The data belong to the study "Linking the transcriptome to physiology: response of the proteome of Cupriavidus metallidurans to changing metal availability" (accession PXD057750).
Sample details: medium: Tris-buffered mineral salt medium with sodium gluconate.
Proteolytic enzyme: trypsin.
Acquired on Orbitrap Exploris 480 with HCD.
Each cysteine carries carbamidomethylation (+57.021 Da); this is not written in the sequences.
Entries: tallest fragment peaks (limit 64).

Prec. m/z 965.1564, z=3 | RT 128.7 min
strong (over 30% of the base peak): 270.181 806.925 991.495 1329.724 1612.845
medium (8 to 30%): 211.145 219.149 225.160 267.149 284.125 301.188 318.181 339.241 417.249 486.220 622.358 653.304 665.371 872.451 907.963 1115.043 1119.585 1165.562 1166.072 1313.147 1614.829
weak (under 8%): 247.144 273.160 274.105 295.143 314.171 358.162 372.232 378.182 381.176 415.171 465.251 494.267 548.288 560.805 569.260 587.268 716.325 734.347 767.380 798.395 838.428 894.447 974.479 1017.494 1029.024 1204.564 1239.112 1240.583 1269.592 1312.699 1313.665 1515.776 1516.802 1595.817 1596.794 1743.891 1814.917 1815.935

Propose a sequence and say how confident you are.
  VAVFFTGDELAMPGEPLKPGAIYNSNR (high)

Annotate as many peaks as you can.
m/z 211.145: int. PL
m/z 219.149: int. VF-CO
m/z 247.144: int. VF
m/z 267.149: int. FF-CO
m/z 270.181: b3
m/z 274.105: int. TGD
m/z 284.125: int. PGE
m/z 295.143: int. FF
m/z 314.171: int. ELA
m/z 318.181: int. AVF
m/z 339.241: int. PLK
m/z 358.162: int. DEL
m/z 381.176: int. PGEP
m/z 417.249: b4
m/z 465.251: int. AVFF
m/z 622.358: int. PGEPLK
m/z 653.304: y5
m/z 665.371: b6
m/z 806.925: y15^2
m/z 872.451: y16^2
m/z 894.447: y8
m/z 907.963: y17^2
m/z 974.479: y9-NH3
m/z 991.495: y9
m/z 1029.024: b20^2
m/z 1115.043: y21^2
m/z 1119.585: y10
m/z 1165.562: y22^2
m/z 1166.072: y22^2 iso1
m/z 1239.112: y23^2
m/z 1312.699: y12-NH3
m/z 1329.724: y12
m/z 1515.776: y14
m/z 1595.817: y15-NH3
m/z 1612.845: y15
m/z 1743.891: y16
m/z 1814.917: y17
m/z 1815.935: y17 iso1

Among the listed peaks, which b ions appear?
b3, b4, b6 and b20.